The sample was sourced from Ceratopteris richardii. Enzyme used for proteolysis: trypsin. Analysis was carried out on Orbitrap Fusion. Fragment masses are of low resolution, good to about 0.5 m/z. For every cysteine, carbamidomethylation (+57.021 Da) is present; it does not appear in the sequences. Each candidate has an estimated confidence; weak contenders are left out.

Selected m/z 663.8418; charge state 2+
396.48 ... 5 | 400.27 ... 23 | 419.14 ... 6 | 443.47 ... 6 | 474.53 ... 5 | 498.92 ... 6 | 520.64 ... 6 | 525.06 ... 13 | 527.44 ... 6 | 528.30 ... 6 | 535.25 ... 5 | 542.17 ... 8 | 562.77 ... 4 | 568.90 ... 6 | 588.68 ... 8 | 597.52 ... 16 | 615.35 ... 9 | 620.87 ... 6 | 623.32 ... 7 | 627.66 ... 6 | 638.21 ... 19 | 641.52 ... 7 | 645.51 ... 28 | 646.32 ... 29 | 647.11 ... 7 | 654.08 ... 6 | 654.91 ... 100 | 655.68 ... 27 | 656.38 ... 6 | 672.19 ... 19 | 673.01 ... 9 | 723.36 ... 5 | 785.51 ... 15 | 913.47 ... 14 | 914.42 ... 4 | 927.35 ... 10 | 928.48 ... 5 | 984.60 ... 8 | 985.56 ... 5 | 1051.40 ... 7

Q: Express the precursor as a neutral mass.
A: Taking the proton mass 1.00728 off the m/z and then multiplying by 2 gives 1325.669 Da.

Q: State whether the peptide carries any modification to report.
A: No reportable modification.

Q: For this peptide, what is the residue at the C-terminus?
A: Arginine [R].

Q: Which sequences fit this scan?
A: QDVAQLGSQPQR, firm, 99%

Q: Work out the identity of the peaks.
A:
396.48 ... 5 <?> | 400.27 ... 23 <y3> | 419.14 ... 6 <?> | 443.47 ... 6 <?> | 474.53 ... 5 <?> | 498.92 ... 6 <?> | 520.64 ... 6 <?> | 525.06 ... 13 <b5-17> | 527.44 ... 6 <?> | 528.30 ... 6 <y4> | 535.25 ... 5 <?> | 542.17 ... 8 <b5> | 562.77 ... 4 <?> | 568.90 ... 6 <?> | 588.68 ... 8 <?> | 597.52 ... 16 <?> | 615.35 ... 9 <y5> | 620.87 ... 6 <?> | 623.32 ... 7 <?> | 627.66 ... 6 <?> | 638.21 ... 19 <b6-17> | 641.52 ... 7 <?> | 645.51 ... 28 <?> | 646.32 ... 29 <?> | 647.11 ... 7 <?> | 654.08 ... 6 <?> | 654.91 ... 100 <parent-18^2> | 655.68 ... 27 <?> | 656.38 ... 6 <?> | 672.19 ... 19 <y6> | 673.01 ... 9 <y6 isotope> | 723.36 ... 5 <?> | 785.51 ... 15 <y7> | 913.47 ... 14 <y8> | 914.42 ... 4 <y8 isotope> | 927.35 ... 10 <b9> | 928.48 ... 5 <b9 isotope> | 984.60 ... 8 <y9> | 985.56 ... 5 <y9 isotope> | 1051.40 ... 7 <?>